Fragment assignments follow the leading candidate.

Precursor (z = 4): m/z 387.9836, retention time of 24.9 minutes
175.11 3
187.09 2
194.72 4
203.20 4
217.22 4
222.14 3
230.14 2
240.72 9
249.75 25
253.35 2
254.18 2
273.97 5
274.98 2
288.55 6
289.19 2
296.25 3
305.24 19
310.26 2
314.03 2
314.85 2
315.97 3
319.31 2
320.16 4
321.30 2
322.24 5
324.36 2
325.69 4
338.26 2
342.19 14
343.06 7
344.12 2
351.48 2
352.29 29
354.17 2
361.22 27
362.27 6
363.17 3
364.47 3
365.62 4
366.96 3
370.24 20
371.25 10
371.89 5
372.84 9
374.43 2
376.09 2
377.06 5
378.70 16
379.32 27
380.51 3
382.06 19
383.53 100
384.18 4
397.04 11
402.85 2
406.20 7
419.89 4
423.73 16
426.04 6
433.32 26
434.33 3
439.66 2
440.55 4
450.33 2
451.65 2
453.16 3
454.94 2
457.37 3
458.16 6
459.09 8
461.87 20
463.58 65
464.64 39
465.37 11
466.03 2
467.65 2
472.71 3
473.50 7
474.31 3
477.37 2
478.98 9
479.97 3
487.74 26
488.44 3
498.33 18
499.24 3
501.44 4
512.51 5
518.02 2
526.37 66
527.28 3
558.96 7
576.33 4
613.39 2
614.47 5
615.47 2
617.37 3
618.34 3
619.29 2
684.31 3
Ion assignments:
175.11,y1
249.75,y4^2
361.22,y3
362.27,y3 iso1
383.53,parent-18^4
433.32,b1
434.33,b1 iso1
461.87,b3^2
498.33,y4
499.24,y4 iso1
526.37,b4^2
684.31,y6
Best hit: [TMTpro]-QK[TMTpro]GEHSVR (98%)
Modified residues: a TMTpro tag on the N-terminus and a TMTpro tag on K2
Molecular formula: C54[13C]14H115N17[15N]4O19
Theoretical neutral mass: 1547.9029 Da
Explained intensity: 34%
Bond coverage: 6 of 7
Protein's organism: Homo sapiens

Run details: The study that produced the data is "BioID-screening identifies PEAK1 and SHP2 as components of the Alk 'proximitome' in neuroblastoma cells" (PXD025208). Species sampled: Homo sapiens. Sample details: strain: neuroblastoma cell line expressing inducible ALK-BirA*; material: cells; extract: streptavidin pull-down of biotinylated proteins. enzyme=trypsin. For these measurements the instrument was Orbitrap Fusion Lumos and fragmentation was done by CID. Fragment m/z values are accurate only to about 0.5.